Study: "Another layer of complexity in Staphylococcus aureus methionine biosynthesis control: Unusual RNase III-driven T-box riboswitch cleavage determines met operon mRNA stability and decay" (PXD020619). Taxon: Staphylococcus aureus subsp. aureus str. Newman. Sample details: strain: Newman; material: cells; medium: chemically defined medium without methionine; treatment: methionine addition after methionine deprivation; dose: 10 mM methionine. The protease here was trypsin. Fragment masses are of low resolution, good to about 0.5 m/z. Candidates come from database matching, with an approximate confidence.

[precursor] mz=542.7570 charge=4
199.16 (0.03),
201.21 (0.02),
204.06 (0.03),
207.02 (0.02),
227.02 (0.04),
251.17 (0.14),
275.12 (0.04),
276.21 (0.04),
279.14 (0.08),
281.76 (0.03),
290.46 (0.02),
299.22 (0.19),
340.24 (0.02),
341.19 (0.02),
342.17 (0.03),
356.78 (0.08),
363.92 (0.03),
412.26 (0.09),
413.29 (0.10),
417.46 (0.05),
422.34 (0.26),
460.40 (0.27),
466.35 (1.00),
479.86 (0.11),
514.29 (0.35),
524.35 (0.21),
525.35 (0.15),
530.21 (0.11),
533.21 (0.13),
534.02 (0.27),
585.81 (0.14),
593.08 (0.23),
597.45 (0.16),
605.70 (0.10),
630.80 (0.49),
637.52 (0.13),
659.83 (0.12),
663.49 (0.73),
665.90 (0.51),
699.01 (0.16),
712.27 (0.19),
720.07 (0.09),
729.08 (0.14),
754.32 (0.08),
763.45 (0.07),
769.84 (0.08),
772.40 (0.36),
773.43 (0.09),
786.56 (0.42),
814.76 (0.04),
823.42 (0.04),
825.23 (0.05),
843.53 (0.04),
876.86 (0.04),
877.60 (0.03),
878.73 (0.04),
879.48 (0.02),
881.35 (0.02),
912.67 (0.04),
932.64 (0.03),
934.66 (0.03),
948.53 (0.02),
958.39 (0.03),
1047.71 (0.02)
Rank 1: DYLKDHPELVDMDGQHAGK 99%
Mods: none
Elemental formula: C93H142N26O32S
Monoisotopic mass: 2167.0004 Da
Mass error: -0.7 ppm
Cleavages seen: 11 of 18
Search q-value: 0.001
From protein: tRNA (guanine-N(7)-)-methyltransferase (trmB, A6QHT1)
Location: 11-29
Protein's organism: Staphylococcus aureus
Measured neutral mass: 2166.999 Da
Ion assignments:
mz,ion
204.06,y2
275.12,y3
412.26,y4
597.45,y6
299.22,y6^2
712.27,y7
356.78,y7^2
843.53,y8
422.34,y8^2
958.39,y9
479.86,y9^2
585.81,y11^2
699.01,y13^2
466.35,y13^3
593.08,y16^3
630.80,y17^3
279.14,b2
772.40,b6
605.70,b10^2
663.49,b11^2
729.08,b12^2
786.56,b13^2
754.32,b6-H2O
720.07,b12-H2O^2
251.17,a2
773.43,b6 iso1